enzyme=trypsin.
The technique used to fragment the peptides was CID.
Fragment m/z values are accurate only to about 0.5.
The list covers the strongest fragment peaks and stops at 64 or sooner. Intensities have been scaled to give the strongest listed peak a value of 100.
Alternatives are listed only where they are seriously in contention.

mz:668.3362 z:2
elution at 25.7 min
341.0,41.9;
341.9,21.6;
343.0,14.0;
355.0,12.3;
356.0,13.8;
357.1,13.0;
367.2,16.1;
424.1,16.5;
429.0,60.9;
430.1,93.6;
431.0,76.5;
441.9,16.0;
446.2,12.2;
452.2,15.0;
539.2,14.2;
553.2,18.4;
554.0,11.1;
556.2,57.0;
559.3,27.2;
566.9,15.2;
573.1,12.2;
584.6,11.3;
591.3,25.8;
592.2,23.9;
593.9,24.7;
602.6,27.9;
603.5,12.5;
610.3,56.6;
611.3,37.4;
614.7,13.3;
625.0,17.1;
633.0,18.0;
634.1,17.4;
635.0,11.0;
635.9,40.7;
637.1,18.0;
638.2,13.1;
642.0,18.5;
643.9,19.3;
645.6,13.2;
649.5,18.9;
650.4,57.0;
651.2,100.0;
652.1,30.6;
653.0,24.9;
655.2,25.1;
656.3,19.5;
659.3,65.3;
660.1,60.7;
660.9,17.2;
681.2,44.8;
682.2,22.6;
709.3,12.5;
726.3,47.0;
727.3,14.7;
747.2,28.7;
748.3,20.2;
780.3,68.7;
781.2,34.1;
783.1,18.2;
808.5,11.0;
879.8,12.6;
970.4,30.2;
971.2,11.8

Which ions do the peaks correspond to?
y7 (780.3), precursor-H2O++ (659.3), b5 (556.2), y5 (610.3), b7 (726.3), y6 (681.2), y7 isotope (781.2), b6 (655.2), y6 isotope (682.2), y4 (553.2), y3 (452.2), b7 isotope (727.3), b5-NH3 (539.2), b7-NH3 (709.3)

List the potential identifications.
AEQQVVAGTNYR
Confidence in the match: very strong, 99%
Next best: none found

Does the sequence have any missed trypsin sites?
None were missed.

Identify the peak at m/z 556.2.
The ion observed at m/z 556.2 is b5. It represents the first 5 residues (AEQQV), charge 1+.